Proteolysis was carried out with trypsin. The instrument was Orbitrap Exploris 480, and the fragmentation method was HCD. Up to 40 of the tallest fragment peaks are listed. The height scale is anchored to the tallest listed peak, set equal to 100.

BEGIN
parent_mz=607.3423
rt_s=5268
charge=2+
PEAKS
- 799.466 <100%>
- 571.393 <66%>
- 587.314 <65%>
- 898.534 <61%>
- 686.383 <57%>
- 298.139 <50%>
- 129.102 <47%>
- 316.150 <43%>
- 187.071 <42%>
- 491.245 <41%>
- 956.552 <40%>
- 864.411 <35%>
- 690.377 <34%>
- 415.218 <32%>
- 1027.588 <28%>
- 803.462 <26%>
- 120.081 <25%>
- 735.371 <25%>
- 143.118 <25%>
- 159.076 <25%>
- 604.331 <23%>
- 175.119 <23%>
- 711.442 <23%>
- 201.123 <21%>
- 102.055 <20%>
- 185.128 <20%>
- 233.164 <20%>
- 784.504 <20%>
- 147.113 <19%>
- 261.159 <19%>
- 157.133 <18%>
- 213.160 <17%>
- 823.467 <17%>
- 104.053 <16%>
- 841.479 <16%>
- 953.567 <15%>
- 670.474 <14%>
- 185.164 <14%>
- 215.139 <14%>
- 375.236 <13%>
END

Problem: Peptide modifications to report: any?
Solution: No, there is none to report.

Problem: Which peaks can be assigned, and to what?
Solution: 175.12 y1 +R, 375.24 y3 +LS, 587.31 y5 +PD, 686.38 y6 +V, 799.47 y7 +I, 898.53 y8 +V, 316.15 b3 +DSI, 415.22 b4 +V, 298.14 b3-H2O

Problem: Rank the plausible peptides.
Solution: {"DSIVIVPDLSR": "99%"}
Likely co-fragmented peptide: GLKLEQATIEMLGTADK, 3+, precursor 606.66. Ions: 147.11 y1, 491.25 y5, 604.33 y6, 735.37 y7, 841.48 b8, 864.41 y8